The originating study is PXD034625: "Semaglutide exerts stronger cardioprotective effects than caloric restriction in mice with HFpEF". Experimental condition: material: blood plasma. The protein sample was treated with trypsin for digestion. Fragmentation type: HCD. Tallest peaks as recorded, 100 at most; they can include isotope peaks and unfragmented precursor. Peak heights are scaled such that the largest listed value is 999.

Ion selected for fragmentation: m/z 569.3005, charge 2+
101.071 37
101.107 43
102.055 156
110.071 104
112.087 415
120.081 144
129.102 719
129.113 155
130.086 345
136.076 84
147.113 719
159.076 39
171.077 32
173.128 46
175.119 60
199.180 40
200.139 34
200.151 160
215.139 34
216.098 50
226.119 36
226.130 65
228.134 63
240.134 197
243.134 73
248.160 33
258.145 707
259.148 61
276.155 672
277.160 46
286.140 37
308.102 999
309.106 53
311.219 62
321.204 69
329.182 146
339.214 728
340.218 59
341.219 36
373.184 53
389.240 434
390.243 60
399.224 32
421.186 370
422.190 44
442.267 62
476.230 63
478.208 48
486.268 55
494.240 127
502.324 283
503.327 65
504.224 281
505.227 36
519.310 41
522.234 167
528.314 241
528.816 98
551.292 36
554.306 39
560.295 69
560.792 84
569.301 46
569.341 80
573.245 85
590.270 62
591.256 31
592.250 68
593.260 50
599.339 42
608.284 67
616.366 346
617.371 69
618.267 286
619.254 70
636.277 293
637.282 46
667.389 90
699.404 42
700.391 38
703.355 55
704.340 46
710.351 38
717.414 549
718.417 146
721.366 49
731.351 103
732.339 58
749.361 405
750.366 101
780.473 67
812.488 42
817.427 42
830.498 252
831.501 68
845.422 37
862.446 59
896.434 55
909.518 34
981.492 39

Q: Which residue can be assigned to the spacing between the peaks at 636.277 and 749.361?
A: With a residue mass of 113.084, leucine or isoleucine (L/I) matches the gap of 113.084.

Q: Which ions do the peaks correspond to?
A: 308.102: b2 | 147.113: y1 | 129.102: y1-H2O | 258.145: y2-H2O | 276.155: y2 | 717.414: y6 | 389.240: y3 | 112.087: imm R-NH3 | 749.361: b6 | 421.186: b3 | 616.366: y5 | 130.086: y1-NH3 | 636.277: b5 | 618.267: b5-H2O | 502.324: y4 | 504.224: b4-H2O | 830.498: y7 | 522.234: b4 | 102.055: imm E | 129.113: a1 | 718.417: y6 isotope | 329.182: LTN internal | 494.240: a4 | 731.351: b6-H2O | 750.366: b6 isotope | 560.792: precursor-NH3(2+) | 243.134: IE internal | 619.254: b5-NH3 | 560.295: precursor-H2O(2+) | 617.371: y5 isotope | 831.501: y7 isotope | 608.284: a5 | 503.327: y4 isotope | 228.134: NL internal | 442.267: LTNL internal | 259.148: y2-H2O isotope | 390.243: y3 isotope | 862.446: b7 | 732.339: b6-NH3 | 309.106: b2 isotope | 216.098: TN internal | 721.366: a6 | 637.282: b5 isotope | 569.301: precursor(2+) | 277.160: y2 isotope | 422.190: b3 isotope | 101.107: imm K | 699.404: y6-H2O | 812.488: y7-H2O | 599.339: y5-NH3 | 981.492: y8 | 700.391: y6-NH3 | 845.422: b7-NH3 | 341.219: NLI internal | 505.227: b4-H2O isotope | 215.139: LT internal | 200.139: NL-CO internal

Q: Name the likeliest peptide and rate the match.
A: RC(triox)LTNLIEK
Assignment confidence: 0.90

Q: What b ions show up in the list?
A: b2, b3, b4, b5, b6 and b7.